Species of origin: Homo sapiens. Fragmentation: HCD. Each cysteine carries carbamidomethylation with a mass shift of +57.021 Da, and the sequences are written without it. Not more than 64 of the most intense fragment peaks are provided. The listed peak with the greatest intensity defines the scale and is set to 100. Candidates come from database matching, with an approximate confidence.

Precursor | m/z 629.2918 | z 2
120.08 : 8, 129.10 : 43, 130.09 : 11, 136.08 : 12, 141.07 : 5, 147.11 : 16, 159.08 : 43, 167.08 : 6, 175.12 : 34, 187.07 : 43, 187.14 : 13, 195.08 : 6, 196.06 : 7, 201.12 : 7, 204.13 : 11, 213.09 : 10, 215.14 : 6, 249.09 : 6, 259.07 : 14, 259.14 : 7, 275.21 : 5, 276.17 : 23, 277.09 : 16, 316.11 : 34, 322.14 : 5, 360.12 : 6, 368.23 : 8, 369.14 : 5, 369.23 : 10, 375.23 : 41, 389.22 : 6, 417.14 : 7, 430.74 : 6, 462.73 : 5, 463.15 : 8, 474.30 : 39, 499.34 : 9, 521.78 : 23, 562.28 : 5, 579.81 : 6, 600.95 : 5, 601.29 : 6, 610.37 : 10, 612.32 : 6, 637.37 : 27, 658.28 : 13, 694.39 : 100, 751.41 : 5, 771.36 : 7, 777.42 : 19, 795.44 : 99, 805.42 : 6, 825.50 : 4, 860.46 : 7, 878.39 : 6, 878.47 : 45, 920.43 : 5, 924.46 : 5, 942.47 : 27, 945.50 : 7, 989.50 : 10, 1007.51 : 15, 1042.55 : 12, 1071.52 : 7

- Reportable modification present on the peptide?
  Yes: oxidation on M4.

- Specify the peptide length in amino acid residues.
  A total of 11 residues.

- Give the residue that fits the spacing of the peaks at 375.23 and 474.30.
  The step is 99.07; valine (V) has residue mass 99.07 and matches it.

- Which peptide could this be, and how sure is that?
  DAEM[Oxidation]TGYVVTR (very strong)

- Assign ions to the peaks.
  136.08 = immonium Y | 159.08 = a2 | 175.12 = y1 | 187.07 = b2 | 201.12 = int VT | 249.09 = int M[Oxidation]T | 259.07 = int EM[Oxidation]-H2O | 259.14 = y2-NH3 | 276.17 = y2 | 277.09 = int EM[Oxidation] | 316.11 = b3 | 322.14 = int TGY | 375.23 = y3 | 389.22 = y7-H2O++ | 462.73 = y8-H2O++ | 463.15 = b4 | 474.30 = y4 | 637.37 = y5 | 694.39 = y6 | 777.42 = y7-H2O | 795.44 = y7 | 878.47 = y8-CH4SO | 924.46 = y8-H2O | 942.47 = y8 | 1007.51 = y9-CH4SO | 1071.52 = y9

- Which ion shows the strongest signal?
  Peak at m/z 694.39, assigned y6: the last 6 residues (GYVVTR), charge 1+.

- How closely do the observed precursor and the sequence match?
  We calculate m/z 629.2926, so the error is -1.3 ppm.

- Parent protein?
  Mitogen-activated protein kinase 13 (MAPK13, O15264), residues 176 to 186.

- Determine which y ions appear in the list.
  y1, y2, y3, y4, y5, y6, y7, y8 and y9.